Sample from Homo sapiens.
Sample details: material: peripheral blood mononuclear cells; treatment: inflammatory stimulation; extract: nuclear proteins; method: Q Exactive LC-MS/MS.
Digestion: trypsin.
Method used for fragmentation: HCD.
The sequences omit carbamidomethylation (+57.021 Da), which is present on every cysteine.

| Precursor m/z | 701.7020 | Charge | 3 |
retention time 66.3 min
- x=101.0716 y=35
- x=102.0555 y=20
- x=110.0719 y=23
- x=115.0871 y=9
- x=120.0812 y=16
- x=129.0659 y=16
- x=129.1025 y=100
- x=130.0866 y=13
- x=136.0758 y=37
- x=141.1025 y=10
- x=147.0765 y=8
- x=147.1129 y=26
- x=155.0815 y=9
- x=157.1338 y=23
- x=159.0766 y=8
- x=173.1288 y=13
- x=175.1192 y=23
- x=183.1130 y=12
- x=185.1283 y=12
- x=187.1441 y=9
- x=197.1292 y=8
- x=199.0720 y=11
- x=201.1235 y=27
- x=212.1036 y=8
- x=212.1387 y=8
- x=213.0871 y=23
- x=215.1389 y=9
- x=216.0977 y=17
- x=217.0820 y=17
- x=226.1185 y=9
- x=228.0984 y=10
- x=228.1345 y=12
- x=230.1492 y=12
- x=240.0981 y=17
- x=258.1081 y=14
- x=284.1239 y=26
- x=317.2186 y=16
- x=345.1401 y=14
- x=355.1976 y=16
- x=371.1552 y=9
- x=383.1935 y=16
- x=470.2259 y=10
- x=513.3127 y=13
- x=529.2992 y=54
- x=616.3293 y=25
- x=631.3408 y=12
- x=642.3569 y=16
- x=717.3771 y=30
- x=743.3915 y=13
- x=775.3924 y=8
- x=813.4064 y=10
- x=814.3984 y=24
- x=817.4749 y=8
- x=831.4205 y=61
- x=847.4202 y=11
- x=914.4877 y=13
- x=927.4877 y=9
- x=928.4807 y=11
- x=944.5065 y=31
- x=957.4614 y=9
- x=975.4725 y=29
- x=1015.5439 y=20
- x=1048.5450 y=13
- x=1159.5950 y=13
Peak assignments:
101.07	Q immonium
102.06	E immonium
129.10	y1-H2O
130.09	y1-NH3
147.11	y1
212.14	b2-H2O
230.15	b2
284.12	int. PDA
317.22	y3
345.14	int. SEQ
371.16	int. SPDA
383.19	int. PDAV
529.30	y5
616.33	y6
631.34	b6
717.38	y7
813.41	y8-H2O
814.40	y8-NH3
831.42	y8
847.42	b8
928.48	y18-H2O++
944.51	y9
957.46	b9-H2O
975.47	b9
1015.54	y10
1159.60	b11
Putative IDs:
#1 TKSNSLSEQLAINTSPDAVK - very strong
Mods: none; Theoretical neutral mass: 2102.0855 Da; Matched intensity: 55%; Taxon: Homo sapiens; Stretches of unproven order: T1-K2, S3-L6, S7-E8, P16-D17, A18-V19